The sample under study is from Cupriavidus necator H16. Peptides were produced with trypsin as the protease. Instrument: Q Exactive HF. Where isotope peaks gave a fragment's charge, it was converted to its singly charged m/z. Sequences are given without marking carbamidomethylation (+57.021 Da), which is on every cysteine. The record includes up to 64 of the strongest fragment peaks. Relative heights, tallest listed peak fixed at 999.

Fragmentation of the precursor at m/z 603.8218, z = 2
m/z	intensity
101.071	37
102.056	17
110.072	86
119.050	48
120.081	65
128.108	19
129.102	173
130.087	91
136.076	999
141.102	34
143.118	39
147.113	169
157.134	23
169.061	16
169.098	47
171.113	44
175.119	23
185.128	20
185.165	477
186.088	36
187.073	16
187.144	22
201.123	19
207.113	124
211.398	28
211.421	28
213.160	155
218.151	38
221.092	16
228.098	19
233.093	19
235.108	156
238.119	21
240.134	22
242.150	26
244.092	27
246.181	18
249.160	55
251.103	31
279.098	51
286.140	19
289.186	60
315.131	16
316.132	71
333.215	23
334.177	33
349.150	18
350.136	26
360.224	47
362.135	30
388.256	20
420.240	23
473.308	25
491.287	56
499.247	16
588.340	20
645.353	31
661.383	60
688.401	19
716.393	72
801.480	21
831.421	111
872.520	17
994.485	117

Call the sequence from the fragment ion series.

The uncharged mass of the precursor at m/z 603.8218 (2+) is 1205.629 Da.

y ladder, read from the C-terminal end, beginning with water plus a proton (19.018):
y1 147.113: +128.095 = K
y2 218.151: +71.038 = A
y3 289.186: +71.035 = A
y4 360.224: +71.038 = A
y5 473.308: +113.084 = L/I
y6 588.340: +115.032 = D
y7 645.353: +57.013 = G
y8 716.393: +71.040 = A
y9 831.421: +115.028 = D
y10 994.485: +163.064 = Y
Step from the final y ion to the whole peptide (MH+): 212.15 = tentatively L/I + V, order unknown

Sequence with mass gaps: (212.15 Da)YDAGDLAAAK. Read L as L or I.

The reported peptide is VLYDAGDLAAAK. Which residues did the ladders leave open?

The gap of 212.15 is VL, calculated 212.152.
Calculated mass 1205.629 Da; observed 1205.629 Da.

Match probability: 99%
Peaks accounted for: y1 = 147.11; y2 = 218.15; y3 = 289.19; y4 = 360.22; y5 = 473.31; y6 = 588.34; y7 = 645.35; y8 = 716.39; y9 = 831.42; y10 = 994.49; b2 = 213.16; y1-H2O = 129.10; y1-NH3 = 130.09; y2-NH3 = 201.12; a2 = 185.17; LA-CO internal = 157.13; LA internal = 185.13; DA internal = 187.07; DAG internal = 244.09; YD-CO internal = 251.10; YD internal = 279.10; GDL internal = 286.14; YDA internal = 350.14; imm. Y = 136.08